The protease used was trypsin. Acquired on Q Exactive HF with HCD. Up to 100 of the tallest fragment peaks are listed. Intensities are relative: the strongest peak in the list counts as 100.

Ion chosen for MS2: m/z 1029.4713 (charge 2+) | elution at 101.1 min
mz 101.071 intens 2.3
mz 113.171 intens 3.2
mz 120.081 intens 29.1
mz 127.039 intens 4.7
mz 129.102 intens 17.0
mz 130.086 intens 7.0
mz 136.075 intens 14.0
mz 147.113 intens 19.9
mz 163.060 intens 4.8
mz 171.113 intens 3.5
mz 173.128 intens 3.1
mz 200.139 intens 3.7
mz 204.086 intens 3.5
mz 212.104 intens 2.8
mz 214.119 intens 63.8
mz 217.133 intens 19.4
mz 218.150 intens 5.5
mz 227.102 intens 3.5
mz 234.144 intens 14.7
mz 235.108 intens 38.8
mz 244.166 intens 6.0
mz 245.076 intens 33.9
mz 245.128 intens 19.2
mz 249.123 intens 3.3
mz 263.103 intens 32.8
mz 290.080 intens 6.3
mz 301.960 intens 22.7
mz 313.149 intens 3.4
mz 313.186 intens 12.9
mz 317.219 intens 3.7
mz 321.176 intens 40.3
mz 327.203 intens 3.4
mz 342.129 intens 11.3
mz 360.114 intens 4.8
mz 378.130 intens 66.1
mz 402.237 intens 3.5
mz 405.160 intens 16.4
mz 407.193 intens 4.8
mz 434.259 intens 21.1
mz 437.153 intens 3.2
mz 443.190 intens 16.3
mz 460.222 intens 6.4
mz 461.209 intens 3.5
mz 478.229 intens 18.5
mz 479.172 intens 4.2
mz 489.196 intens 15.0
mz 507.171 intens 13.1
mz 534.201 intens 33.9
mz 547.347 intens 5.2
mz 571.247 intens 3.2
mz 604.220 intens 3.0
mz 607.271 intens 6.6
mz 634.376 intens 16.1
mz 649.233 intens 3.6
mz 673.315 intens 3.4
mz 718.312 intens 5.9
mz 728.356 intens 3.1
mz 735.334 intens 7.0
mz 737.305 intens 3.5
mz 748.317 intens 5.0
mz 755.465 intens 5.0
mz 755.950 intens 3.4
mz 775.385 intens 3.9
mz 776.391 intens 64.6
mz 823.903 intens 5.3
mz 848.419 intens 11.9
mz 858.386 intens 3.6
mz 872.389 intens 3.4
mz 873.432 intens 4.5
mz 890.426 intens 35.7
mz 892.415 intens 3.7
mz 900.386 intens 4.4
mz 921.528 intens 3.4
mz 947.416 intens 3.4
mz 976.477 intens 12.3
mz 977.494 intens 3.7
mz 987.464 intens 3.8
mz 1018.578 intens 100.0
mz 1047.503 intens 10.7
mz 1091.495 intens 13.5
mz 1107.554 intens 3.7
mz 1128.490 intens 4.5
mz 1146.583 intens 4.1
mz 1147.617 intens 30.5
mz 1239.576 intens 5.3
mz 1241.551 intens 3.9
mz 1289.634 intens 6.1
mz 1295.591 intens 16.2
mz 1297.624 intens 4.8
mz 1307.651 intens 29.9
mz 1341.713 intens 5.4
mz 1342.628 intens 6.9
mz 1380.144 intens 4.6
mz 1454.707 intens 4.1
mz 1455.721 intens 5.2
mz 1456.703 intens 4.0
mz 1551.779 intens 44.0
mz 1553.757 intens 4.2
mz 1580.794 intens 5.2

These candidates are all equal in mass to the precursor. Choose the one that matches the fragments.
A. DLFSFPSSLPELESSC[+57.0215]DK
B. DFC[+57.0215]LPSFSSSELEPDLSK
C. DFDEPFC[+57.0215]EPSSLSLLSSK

DFDEPFC[+57.0215]EPSSLSLLSSK, choice C. Matched b and y ions by option: 1 for A, 3 for B and 17 for C.

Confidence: 0.99
Peaks accounted for: 120.081 imm. F | 129.102 y1-H2O | 130.086 y1-NH3 | 147.113 y1 | 217.133 internal PF-CO | 227.102 internal EP | 234.144 y2 | 235.108 a2 | 245.076 internal DE | 245.128 internal PF | 263.103 b2 | 290.080 internal C[+57.0215]E | 321.176 y3 | 342.129 internal DEP | 360.114 b3-H2O | 378.130 b3 | 405.160 internal PFC[+57.0215] | 434.259 y4 | 489.196 internal FDEP | 507.171 b4 | 534.201 internal EPFC[+57.0215] | 547.347 y5 | 604.220 b5 | 634.376 y6 | 776.391 y14 2+ | 921.528 y9 | 1018.578 y10 | 1147.617 y11 | 1289.634 y12-H2O | 1307.651 y12 | 1454.707 y13 | 1455.721 y13 13C | 1551.779 y14
Looks chimeric with: KATTPEFDPPPDFTNMGFDQIQEEMAK (3+, m/z 1028.80): 200.139 b2 | 218.150 y2 | 402.237 b4 | 607.271 y5 | 735.334 y6 | 848.419 y7 | 890.426 b8 | 976.477 y8 | 1295.591 y11